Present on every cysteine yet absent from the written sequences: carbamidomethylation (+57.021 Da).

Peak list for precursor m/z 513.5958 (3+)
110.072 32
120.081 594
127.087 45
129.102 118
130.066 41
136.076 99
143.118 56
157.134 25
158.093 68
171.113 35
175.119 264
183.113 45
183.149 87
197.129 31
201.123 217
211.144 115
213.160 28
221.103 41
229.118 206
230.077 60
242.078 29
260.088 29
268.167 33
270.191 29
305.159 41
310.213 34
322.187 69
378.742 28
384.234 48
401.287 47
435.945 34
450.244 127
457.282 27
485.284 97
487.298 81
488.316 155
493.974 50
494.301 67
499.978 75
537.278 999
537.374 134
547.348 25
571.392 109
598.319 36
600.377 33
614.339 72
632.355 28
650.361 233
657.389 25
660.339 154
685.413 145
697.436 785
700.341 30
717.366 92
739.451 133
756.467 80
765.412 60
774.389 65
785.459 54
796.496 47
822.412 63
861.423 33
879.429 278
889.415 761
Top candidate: RLNEFGGDISQFR, probability 0.99
Modified residues: none; Calculated mass: 1537.7637 Da; Intensity explained: 58%; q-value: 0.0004; Precursor neutral mass: 1537.766 Da
Fragment annotation:
120.081: imm(F)
127.087: b2-NH3^2
158.093: y1-NH3
175.119: y1
183.113: internal-IS-H2O
201.123: internal-IS
229.118: internal-DI
230.077: internal-GGD
270.191: b2
305.159: y2-NH3
322.187: y2
384.234: b3
450.244: y3
537.278: y4
632.355: y5-H2O
650.361: y5
660.339: b5
700.341: b6-NH3
717.366: b6
774.389: b7
822.412: y7
861.423: y8-H2O
879.429: y8
889.415: b8

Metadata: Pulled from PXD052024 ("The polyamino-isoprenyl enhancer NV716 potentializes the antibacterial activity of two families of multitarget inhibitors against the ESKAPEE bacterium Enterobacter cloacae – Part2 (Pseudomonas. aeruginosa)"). The sample was sourced from Pseudomonas aeruginosa BWHPSA046. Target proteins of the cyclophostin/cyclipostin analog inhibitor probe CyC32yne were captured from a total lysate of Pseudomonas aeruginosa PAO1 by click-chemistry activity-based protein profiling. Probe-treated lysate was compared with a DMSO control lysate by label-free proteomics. Cleavage enzyme: trypsin. Acquisition was done on Q Exactive Plus. The peak lists were processed by MaxQuant, which moves fragments of known charge to their 1+ m/z.